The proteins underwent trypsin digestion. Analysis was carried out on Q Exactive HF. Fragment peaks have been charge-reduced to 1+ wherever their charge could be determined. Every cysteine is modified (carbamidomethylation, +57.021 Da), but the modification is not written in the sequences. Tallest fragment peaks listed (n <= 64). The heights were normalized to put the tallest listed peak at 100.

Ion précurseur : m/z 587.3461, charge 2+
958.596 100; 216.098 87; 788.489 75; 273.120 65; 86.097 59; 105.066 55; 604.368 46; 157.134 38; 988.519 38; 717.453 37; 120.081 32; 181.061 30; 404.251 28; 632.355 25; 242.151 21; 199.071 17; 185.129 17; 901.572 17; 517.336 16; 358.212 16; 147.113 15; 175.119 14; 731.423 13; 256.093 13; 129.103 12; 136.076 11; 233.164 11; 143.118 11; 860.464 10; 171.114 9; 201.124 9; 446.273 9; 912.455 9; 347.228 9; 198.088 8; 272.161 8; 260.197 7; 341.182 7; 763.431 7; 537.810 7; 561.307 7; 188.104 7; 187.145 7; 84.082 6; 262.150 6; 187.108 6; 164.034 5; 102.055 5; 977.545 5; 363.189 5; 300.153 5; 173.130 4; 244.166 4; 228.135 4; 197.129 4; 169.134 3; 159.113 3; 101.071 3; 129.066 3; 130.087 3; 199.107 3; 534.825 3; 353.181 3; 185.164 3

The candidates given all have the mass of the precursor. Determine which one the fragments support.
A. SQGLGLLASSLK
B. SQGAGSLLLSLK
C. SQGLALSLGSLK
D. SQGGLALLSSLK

C = SQGLALSLGSLK. The counts of b and y ions that match are 8 for A, 7 for B, 12 for C and 7 for D.

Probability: 0.99
Interpreted peaks: immonium K-NH3 84.082 | immonium L/I 86.097 | immonium Q 101.071 | y1-H2O 129.103 | y1-NH3 130.087 | internal GL-CO 143.118 | y1 147.113 | internal LA-CO 157.134 | internal GL 171.114 | internal LS-CO 173.130 | internal LA 185.129 | a2 188.104 | b2-H2O 198.088 | b2-NH3 199.071 | internal LS 201.124 | b2 216.098 | internal GLA 242.151 | b3-NH3 256.093 | y2 260.197 | internal ALS 272.161 | b3 273.120 | y3 347.228 | y4 404.251 | y5 517.336 | y11-H2O²⁺ 534.825 | y6 604.368 | y7 717.453 | y8 788.489 | y9 901.572 | y10 958.596